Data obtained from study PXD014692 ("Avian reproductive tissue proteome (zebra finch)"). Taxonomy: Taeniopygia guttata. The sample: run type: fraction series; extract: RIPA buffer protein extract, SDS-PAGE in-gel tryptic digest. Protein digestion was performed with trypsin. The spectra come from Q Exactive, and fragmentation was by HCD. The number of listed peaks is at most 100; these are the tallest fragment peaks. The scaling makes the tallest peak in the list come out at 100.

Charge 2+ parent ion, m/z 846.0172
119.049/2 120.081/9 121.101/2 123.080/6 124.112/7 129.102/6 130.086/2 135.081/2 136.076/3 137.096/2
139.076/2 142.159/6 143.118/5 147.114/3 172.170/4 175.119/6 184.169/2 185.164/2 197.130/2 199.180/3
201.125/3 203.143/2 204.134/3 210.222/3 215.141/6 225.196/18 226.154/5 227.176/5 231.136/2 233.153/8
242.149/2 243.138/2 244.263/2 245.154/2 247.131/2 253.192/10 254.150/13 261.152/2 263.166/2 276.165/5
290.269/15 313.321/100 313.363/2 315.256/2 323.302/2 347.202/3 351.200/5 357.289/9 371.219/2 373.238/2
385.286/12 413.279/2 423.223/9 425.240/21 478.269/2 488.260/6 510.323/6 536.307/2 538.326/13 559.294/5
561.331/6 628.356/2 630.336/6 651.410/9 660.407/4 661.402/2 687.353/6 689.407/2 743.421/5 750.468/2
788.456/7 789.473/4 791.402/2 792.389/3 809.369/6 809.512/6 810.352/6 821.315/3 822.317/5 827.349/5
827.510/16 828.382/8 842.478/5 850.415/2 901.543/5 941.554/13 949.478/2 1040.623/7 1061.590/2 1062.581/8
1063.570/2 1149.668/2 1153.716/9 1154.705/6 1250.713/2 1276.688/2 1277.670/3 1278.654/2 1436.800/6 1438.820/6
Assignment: [+26.0157]-LLGDILVVVLAAHFGK (very likely)
Theoretical neutral mass: 1690.0182 Da; Mass error: +1.0 ppm; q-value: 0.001; Measured neutral mass: 1690.020 Da
Fragment assignments: 120.081 (imm(F)), 129.102 (y1-H2O), 130.086 (y1-NH3), 147.114 (y1), 204.134 (y2), 225.196 (a2), 253.192 (b2), 351.200 (y3), 425.240 (b4), 488.260 (y4), 538.326 (b5), 559.294 (y5), 630.336 (y6), 651.410 (b6), 743.421 (y7), 750.468 (b7), 842.478 (y8), 941.554 (y9), 1040.623 (y10), 1153.716 (y11), 1438.820 (y14)